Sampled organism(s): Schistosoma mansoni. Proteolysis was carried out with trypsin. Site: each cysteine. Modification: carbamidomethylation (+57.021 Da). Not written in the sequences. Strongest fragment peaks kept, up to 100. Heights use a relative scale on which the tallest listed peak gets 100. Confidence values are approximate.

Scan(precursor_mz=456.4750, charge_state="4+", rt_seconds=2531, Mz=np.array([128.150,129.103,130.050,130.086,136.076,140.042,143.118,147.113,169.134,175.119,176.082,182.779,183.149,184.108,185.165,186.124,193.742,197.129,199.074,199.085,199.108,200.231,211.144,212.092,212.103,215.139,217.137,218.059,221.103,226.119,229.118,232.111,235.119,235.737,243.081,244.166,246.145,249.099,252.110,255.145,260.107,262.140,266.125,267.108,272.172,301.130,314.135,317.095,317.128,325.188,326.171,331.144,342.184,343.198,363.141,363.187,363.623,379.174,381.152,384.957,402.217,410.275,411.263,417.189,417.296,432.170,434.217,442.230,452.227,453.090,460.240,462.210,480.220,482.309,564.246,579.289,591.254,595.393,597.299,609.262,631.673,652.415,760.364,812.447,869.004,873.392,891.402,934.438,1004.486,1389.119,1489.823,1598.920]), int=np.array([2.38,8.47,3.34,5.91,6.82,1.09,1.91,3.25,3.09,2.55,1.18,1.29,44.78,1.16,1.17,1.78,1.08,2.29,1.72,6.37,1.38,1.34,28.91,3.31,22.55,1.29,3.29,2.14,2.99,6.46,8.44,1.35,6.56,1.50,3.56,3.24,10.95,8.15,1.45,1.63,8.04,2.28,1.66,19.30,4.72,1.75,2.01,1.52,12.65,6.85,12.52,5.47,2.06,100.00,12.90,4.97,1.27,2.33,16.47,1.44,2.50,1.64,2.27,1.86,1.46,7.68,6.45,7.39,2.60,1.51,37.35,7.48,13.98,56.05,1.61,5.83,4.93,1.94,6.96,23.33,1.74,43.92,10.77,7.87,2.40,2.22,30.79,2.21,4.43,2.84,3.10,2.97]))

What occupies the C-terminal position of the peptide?
Lysine (K).

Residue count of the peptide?
The peptide has 15 residues.

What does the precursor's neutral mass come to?
1821.871 Da, where the mass equals 4 times (m/z − 1.00728).

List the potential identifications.
EHNVELPIMYHPTDK [almost certain, 99%]

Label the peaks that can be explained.
y4 460.240 | y7 891.402 | b5 609.262 | b2 267.108 | b3 381.152 | b4 480.220 | b3-H2O 363.141 | y6 760.364 | y1-H2O 129.103 | b2-H2O 249.099 | int(MYH) 432.170 | b4-H2O 462.210 | y4-H2O 442.230 | y5 597.299 | imm. Y 136.076 | y1-NH3 130.086 | y5-H2O 579.289 | y3 363.187 | b5-H2O 591.254 | y8 1004.486 | y1 147.113 | a4 452.227 | y2 262.140 | y7-H2O 873.392 | int(PIM) 342.184 | int(PTD) 314.135

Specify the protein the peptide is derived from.
Glutathione S-transferase 3, mitochondrial (A0A5K4FCX1), residues 49 to 63.